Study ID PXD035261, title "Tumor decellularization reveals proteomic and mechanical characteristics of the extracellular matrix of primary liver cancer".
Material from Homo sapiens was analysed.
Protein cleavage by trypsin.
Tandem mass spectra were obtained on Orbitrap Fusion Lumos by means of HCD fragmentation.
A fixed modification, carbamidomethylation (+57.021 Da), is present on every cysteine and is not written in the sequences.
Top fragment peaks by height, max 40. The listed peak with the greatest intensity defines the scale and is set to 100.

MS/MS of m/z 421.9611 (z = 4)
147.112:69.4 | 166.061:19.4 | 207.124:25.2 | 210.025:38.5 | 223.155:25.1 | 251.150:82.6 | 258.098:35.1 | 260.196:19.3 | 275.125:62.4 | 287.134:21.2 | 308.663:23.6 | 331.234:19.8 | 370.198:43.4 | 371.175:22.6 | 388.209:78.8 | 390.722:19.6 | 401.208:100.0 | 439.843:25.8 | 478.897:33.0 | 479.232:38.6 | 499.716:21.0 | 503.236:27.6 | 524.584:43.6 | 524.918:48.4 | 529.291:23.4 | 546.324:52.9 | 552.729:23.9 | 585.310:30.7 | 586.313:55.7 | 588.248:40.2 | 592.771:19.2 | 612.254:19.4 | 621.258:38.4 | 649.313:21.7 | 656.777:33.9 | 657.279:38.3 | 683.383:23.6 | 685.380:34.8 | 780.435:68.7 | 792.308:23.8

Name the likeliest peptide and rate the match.
IHHLDECPHSQALK (0.99)

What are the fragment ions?
251.150 b2, 388.209 b3, 147.112 y1, 780.435 y7, 275.125 internal-HH, 546.324 y5, 524.918 y13³⁺ iso1, 524.584 y13³⁺, 370.198 b3-H2O, 479.232 y12³⁺ iso1, 478.897 y12³⁺, 503.236 internal-HHLD, 223.155 a2, 308.663 b5²⁺, 683.383 y6, 649.313 y11²⁺, 287.134 internal-SQA, 331.234 y3, 390.722 y7²⁺, 260.196 y2, 592.771 y10²⁺

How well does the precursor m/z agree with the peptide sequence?
Theoretical m/z = 421.9611, thus error = +0.1 ppm.